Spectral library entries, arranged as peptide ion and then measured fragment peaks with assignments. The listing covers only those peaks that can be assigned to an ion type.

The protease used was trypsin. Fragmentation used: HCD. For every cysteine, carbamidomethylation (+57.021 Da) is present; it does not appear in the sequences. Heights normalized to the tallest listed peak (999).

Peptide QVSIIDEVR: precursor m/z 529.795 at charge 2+
(831.457,999) = y7
(631.341,720) = y5
(200.139,354) = a2
(518.256,342) = y4
(183.113,313) = int(SI-H2O)
(274.187,273) = y2
(173.128,261) = int(SI-CO)
(175.119,223) = y1
(403.231,185) = y3
(744.422,176) = y6
(521.292,167) = p-H2O 2+ iso1
(520.791,160) = p-H2O 2+
(210.123,134) = b2-H2O
(201.123,122) = int(SI)
(297.156,95) = b3-H2O
(930.526,65) = y8
Posterior probability: 99%

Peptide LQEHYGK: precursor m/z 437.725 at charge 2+
(633.299,999) = y5
(367.197,707) = y3
(147.112,677) = y1
(504.258,348) = y4
(267.109,333) = int(EH)
(242.150,323) = b2
(744.342,311) = y6-NH3
(761.364,304) = y6
(204.135,257) = y2
(372.673,216) = y6-NH3 2+
(249.098,211) = int(EH-H2O)
(743.359,198) = y6-H2O
(430.170,185) = int(EHY)
(186.123,147) = y2-H2O
(225.125,130) = b2-NH3
Posterior probability: 99%